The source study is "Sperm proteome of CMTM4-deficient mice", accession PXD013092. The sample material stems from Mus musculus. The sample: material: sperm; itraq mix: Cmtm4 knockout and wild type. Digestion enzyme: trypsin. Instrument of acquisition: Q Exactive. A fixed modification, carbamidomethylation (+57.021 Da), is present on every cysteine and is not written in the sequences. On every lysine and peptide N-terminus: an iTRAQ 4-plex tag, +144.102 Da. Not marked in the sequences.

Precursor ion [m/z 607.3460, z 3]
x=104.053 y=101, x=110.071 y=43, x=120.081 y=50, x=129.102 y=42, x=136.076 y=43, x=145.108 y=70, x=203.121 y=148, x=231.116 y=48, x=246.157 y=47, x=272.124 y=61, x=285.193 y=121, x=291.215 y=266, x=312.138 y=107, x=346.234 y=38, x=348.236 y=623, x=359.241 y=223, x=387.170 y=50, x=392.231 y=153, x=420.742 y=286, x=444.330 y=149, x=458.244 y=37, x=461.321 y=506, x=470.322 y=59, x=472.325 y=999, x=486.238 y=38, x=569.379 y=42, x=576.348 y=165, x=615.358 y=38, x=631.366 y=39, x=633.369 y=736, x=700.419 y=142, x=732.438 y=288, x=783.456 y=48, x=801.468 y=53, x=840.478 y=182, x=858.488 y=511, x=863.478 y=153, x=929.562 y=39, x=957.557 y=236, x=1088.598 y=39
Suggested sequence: TLLPMTGVMVGDIGK (0.99)
Elemental formula: C75[13C]6H142N18[15N]2O22S2; Theoretical neutral mass: 1819.0191 Da; Precursor mass error: -1.6 ppm; Matched intensity: 85%; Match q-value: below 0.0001; Species: Mus musculus; Neutral mass: 1819.016 Da
Annotated peaks:
- 104.053: Imm-M
- 145.108: cleaved tag
- 203.121: internal-VM-CO
- 231.116: internal-VM
- 246.157: b1
- 272.124: internal-VGD
- 291.215: y1
- 348.236: y2
- 359.241: b2
- 387.170: internal-PMTG
- 444.330: a3
- 461.321: y3
- 472.325: b3
- 486.238: internal-PMTGV
- 569.379: b4
- 576.348: y4
- 615.358: y5-H2O
- 633.369: y5
- 700.419: b5
- 732.438: y6
- 783.456: b6-H2O
- 801.468: b6
- 840.478: b7-H2O
- 858.488: b7
- 863.478: y7
- 929.562: a8
- 957.557: b8
- 1088.598: b9